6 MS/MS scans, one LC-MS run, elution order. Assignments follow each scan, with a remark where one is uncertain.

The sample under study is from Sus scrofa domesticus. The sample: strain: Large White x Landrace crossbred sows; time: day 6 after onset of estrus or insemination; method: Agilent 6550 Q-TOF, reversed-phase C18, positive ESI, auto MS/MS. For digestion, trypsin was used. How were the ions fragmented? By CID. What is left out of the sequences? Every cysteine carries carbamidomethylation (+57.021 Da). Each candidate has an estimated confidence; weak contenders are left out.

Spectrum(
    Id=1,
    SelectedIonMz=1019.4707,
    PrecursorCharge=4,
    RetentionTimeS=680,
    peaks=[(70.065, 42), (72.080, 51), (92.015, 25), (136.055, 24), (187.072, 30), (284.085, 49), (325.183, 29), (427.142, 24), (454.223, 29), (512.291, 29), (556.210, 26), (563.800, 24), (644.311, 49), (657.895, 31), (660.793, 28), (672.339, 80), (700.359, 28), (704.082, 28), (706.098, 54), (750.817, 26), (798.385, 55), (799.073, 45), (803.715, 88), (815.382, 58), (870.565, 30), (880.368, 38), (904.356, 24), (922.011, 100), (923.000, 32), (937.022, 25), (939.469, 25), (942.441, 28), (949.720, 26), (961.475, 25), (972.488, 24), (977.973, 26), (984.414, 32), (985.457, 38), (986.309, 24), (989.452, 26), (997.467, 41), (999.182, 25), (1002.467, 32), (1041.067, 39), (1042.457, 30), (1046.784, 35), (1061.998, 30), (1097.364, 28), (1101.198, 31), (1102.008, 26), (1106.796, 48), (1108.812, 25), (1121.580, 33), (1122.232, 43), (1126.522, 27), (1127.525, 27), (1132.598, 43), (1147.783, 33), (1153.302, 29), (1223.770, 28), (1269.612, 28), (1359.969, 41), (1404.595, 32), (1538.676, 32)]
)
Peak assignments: 644.311 y6, 972.488 y9, 672.339 y13²⁺, 942.441 y19²⁺, 977.973 y20²⁺, 700.359 b7, 997.467 b10, 1126.522 b11, 1538.676 b15, 1269.612 y12-NH3, 70.065 immonium P, 72.080 immonium V, 1127.525 b11 iso1
Best candidate: VAGESQKPAEEPEGEEPNLEAGPEAADGKDASLKN[+0.9840]GAPER (prob. 50%) / something unlisted (prob. 50%)

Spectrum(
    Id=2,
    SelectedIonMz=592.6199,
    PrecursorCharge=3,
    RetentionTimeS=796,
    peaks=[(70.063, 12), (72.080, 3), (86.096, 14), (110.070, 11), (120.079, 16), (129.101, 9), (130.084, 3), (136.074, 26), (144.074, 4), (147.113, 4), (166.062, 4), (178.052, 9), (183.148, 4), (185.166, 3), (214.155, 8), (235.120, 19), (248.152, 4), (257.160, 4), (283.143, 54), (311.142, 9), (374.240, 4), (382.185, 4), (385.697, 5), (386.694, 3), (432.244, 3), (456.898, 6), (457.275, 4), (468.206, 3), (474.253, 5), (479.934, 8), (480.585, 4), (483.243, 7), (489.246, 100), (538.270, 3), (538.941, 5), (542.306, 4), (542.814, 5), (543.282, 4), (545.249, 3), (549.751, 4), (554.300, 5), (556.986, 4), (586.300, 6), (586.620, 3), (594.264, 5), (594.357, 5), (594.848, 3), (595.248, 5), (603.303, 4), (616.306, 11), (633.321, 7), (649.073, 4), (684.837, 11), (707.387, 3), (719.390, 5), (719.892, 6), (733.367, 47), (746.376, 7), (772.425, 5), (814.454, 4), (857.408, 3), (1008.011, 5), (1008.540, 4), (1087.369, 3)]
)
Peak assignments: 147.113 y1, 374.240 y3, 633.321 y6, 385.697 y7²⁺, 857.408 y8, 616.306 y11²⁺, 684.837 y12²⁺, 733.367 y13²⁺, 489.246 y13³⁺, 538.270 y14³⁺, 311.142 b2, 545.249 b4, 129.101 y1-H2O, 283.143 a2, 586.620 parent-H2O³⁺, 235.120 int PH, 382.185 int FPH, 70.063 immonium P, 72.080 immonium V, 86.096 immonium L/I, 110.070 immonium H, 120.079 immonium F, 136.074 immonium Y
Best candidate: YFPHFNLSHGSDQVK (prob. 99%)

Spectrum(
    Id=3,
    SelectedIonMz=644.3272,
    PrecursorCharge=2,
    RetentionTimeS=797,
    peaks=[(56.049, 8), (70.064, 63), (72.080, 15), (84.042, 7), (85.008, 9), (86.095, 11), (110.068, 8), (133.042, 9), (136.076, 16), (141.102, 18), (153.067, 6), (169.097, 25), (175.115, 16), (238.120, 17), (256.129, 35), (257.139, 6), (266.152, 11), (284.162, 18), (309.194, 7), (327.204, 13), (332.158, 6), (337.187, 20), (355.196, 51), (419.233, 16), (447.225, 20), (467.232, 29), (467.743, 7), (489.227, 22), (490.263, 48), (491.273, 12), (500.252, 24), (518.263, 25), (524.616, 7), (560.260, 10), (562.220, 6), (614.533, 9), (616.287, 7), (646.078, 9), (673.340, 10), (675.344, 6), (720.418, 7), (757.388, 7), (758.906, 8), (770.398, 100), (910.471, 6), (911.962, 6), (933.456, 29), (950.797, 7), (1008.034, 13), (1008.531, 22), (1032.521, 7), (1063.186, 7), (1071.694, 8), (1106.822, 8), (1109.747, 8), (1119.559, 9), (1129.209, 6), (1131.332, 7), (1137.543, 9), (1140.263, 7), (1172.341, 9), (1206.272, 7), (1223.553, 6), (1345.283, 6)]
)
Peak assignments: 489.227 y4, 560.260 y5, 673.340 y6, 770.398 y7, 933.456 y8, 467.232 y8²⁺, 1032.521 y9, 1119.559 y10, 169.097 b2, 256.129 b3, 355.196 b4, 518.263 b5, 238.120 b3-H2O, 337.187 b4-H2O, 500.252 b5-H2O, 141.102 a2, 327.204 a4, 490.263 a5, 266.152 int PSV-H2O, 284.162 int PSV, 447.225 int PSVY, 70.064 immonium P, 72.080 immonium V, 86.095 immonium L/I, 133.042 immonium C(cam), 136.076 immonium Y
Best candidate: APSVYPLAPCGR (prob. 99%)

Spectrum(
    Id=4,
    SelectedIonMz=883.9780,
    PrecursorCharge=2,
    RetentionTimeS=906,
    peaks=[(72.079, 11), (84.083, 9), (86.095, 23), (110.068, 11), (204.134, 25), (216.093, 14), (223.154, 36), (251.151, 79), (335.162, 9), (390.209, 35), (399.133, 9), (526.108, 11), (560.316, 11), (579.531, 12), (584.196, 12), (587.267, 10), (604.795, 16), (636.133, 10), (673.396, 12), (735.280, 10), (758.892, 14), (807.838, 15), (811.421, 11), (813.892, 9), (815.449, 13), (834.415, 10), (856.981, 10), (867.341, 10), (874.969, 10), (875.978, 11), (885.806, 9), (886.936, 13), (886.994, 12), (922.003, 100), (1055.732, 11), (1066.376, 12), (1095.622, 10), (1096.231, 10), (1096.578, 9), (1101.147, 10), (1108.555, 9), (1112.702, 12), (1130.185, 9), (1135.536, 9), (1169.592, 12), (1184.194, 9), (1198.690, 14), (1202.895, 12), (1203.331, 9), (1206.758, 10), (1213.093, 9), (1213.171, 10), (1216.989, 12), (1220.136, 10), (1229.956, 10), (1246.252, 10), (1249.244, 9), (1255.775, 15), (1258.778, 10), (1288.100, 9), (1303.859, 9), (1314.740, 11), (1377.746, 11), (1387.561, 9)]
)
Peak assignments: 204.134 y2, 390.209 y3, 560.316 y5, 673.396 y6, 758.892 y14²⁺, 815.449 y15²⁺, 251.151 b2, 1377.746 b13, 223.154 a2, 874.969 parent-H2O²⁺, 72.079 immonium V, 86.095 immonium L/I
Best candidate: HLSAEEKEAVLGLWGK (prob. 45%) / something unlisted (prob. 55%)

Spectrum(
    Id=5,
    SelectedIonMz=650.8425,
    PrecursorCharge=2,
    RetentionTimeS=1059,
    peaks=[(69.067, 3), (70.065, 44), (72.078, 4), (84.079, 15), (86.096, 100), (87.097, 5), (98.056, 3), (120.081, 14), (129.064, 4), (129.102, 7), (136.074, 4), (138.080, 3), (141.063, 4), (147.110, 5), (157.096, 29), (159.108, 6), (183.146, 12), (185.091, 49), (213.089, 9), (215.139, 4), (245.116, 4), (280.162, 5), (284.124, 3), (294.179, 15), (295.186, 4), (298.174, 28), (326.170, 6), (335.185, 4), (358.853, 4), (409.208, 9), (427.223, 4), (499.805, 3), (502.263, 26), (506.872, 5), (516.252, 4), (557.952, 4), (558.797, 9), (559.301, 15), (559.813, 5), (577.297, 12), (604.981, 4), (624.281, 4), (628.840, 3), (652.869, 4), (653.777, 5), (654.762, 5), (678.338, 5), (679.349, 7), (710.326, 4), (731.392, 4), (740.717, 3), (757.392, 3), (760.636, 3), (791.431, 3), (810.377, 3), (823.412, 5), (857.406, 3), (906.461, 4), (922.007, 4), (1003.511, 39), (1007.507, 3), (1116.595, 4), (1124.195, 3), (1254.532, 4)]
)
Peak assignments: 294.179 y2, 409.208 y3, 577.297 y5, 678.338 y6, 791.431 y7, 906.461 y8, 1003.511 y9, 502.263 y9²⁺, 1116.595 y10, 558.797 y10²⁺, 185.091 b2, 298.174 b3, 1007.507 b10, 129.102 y1-H2O, 280.162 b3-H2O, 157.096 a2, 213.089 int PD, 215.139 int IT, 284.124 int PAD, 326.170 int LPD, 70.065 immonium P, 84.079 immonium K-NH3, 86.096 immonium L/I, 120.081 immonium F, 87.097 immonium L/I iso1
Best candidate: SPLPDITPADFK (prob. 99%)

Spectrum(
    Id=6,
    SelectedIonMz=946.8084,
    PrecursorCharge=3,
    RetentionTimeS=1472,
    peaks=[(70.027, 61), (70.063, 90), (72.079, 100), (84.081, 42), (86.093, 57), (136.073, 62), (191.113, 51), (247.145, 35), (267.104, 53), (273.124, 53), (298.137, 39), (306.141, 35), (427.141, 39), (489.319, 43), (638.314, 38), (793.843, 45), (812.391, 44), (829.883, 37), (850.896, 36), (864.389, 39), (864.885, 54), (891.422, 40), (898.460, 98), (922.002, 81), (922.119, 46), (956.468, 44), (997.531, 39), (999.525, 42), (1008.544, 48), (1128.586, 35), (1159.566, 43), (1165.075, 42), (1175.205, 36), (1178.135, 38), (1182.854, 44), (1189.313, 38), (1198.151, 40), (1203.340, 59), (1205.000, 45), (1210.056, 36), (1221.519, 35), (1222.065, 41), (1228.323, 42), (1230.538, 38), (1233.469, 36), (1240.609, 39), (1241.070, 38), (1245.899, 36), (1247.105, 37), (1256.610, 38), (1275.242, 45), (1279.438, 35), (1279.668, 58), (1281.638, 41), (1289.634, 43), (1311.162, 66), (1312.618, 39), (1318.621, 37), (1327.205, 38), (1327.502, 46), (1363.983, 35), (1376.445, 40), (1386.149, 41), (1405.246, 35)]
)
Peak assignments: 638.314 y5, 898.460 y7, 997.531 y8, 1159.566 y20²⁺, 306.141 b3, 864.389 b16²⁺, 191.113 a2, 70.063 immonium P, 72.079 immonium V, 84.081 immonium K-NH3, 86.093 immonium L/I, 136.073 immonium Y, 864.885 b16²⁺ iso1
Best candidate: FASDVFSTNFKDPEAAIVFINDYVK as its M+1 isotope (prob. 65%) / something unlisted (prob. 35%)